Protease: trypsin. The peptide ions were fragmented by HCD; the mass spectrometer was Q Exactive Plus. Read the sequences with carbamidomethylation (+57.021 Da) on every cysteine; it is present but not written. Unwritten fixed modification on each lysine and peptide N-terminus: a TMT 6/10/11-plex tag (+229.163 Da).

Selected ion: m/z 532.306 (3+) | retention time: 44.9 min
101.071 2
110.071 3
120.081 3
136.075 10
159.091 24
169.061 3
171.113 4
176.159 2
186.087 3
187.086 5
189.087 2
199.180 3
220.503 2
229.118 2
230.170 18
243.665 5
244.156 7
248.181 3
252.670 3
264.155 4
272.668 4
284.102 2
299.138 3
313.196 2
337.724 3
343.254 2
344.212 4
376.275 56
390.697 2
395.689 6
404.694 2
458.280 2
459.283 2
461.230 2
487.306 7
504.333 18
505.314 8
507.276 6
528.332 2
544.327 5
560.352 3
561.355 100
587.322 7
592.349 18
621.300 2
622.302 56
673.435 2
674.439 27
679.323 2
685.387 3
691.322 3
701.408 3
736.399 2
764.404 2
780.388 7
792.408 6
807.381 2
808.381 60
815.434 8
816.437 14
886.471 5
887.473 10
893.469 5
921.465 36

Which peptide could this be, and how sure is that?
NYDWLIGQK (99%)

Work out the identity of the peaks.
y3 at 561.355 | b4 at 808.381 | b3 at 622.302 | y1 at 376.275 | b5 at 921.465 | y4 at 674.439 | W immonium at 159.091 | tag ion at 230.170 | y2 at 504.333 | Y immonium at 136.075 | y2-17^2 at 244.156 | y6^2 at 487.306 | a4 at 780.388 | b2 at 507.276 | y3-17 at 544.327 | a5 at 893.469 | y3-17^2 at 272.668 | b1 at 344.212 | internal IG at 171.113 | internal GQ at 186.087 | y2^2 at 252.670 | y4^2 at 337.724 | Q immonium at 101.071
Probable co-eluting peptide: LDELDALSEK, charge 3, m/z 530.97; its peaks: b2 at 458.280 | y2 at 505.314 | b3 at 587.322 | y3 at 592.349 | b5 at 815.434 | b6 at 886.471